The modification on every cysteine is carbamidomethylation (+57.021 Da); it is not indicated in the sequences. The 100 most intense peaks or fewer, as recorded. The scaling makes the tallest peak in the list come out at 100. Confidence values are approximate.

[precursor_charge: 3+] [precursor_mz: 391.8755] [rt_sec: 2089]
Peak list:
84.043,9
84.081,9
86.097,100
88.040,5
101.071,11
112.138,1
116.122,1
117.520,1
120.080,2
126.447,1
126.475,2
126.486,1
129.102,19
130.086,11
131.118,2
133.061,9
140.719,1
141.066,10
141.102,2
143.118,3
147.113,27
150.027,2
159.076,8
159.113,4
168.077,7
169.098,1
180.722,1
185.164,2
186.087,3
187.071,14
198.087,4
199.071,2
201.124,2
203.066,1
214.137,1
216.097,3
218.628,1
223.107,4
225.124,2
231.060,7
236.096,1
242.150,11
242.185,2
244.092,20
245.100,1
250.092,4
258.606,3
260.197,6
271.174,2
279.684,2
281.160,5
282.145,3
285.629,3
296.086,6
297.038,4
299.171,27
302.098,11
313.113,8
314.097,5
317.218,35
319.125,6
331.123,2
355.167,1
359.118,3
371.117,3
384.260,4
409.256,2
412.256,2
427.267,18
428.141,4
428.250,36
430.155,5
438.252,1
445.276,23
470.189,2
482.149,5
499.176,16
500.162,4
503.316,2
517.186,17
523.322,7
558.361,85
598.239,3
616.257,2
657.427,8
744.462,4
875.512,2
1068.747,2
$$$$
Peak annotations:
y1 +K: 147.113
y2 +L: 260.197
y3 +G: 317.218
y3++: 159.113
y4 +Q: 445.276
y5 +I: 558.361
y5++: 279.684
y6 +V: 657.427
y7 +S: 744.462
b2 +AD: 187.071
b3 +D: 302.098
b4 +Q: 430.155
b5 +S: 517.186
b6 +V: 616.257
y1-H2O: 129.102
y1-NH3: 130.086
y2-H2O: 242.185
y4-H2O: 427.267
y4-NH3: 428.250
b5-H2O: 499.176
b5-NH3: 500.162
a2: 159.076
internal QG: 186.087
internal QS-H2O: 198.087
internal DD-CO: 203.066
internal QS: 216.097
internal DD: 231.060
internal IQ: 242.150
internal DQ: 244.092
internal IQG: 299.171
internal DQS-H2O: 313.113
internal DQS: 331.123
internal DDQ: 359.118
internal IQGL: 412.256
imm. Q-NH3: 84.043
imm. K-NH3: 84.081
imm. L/I: 86.097
imm. D: 88.040
imm. Q: 101.071
Best candidate: ADDQSVIQGLK
P(correct): 99%
Competing matches: none
PTMs: none | Formula: C49H84N14O19 | Monoisotopic mass: 1172.6037 Da | Precursor error: +0.8 ppm | Backbone bonds with an ion: 9 of 10 | Source protein: 5-oxoprolinase (SMACR_03136, A0A8S8ZXX1) | Measured neutral mass: 1172.605 Da | Order not shown by the fragments: A1-D2

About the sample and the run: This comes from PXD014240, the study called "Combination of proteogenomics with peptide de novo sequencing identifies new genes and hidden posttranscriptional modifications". Sample: Sordaria macrospora. Experimental condition: strain: R19027 (wild type); genotype: wild type; genome: PRJNA391581; material: mycelium; time: 7 days; medium: BMM liquid medium; method: trypsin digestion, pH 8. Proteins were subjected to digestion with trypsin.